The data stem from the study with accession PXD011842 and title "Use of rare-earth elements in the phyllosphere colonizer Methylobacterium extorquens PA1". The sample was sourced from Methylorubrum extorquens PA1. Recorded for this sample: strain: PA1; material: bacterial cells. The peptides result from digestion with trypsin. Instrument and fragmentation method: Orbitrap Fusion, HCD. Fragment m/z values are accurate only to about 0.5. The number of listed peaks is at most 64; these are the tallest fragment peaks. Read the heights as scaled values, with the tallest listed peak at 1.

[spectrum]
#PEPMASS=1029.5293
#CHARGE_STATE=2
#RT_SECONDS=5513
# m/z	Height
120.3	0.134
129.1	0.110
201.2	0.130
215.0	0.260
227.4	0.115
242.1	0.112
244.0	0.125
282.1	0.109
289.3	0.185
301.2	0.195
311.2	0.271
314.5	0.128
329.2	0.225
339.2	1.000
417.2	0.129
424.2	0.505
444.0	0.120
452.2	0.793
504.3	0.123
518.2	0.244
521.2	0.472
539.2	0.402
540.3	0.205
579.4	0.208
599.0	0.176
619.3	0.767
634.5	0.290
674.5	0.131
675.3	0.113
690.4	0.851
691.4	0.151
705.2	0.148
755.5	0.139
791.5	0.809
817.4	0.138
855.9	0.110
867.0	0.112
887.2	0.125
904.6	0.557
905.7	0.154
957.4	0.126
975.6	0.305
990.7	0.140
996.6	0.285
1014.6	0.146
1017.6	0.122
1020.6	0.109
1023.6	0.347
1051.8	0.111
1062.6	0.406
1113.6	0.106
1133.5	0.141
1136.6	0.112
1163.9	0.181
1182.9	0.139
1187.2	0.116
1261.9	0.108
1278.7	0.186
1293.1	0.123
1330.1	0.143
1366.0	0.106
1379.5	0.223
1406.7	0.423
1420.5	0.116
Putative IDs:
* (-17.03)-QNLLSLQDTSALTATTQNR [confident]
Formula: C85H144N26O33
Theoretical neutral mass: 2057.0389 Da
Mass error: +2.5 ppm
Matched intensity: 58%
Bond coverage: 14 of 18
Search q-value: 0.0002
Neutral mass: 2057.044 Da
Stretches of unproven order: Q1-L3, D8-T9, N18-R19
Identified fragments:
289.3: y2+
417.2: y3+
518.2: y4+
619.3: y5+
690.4: y6+
791.5: y7+
904.6: y8+
975.6: y9+
1062.6: y10+
1278.7: y12+
1406.7: y13+
339.2: b3+
452.2: b4+
539.2: b5+
996.6: b9+
634.5: b6-H2O+
1136.6: b11-H2O+
311.2: a3+
424.2: a4+
1020.6: parent-H2O++
691.4: y6+ isotope
905.7: y8+ isotope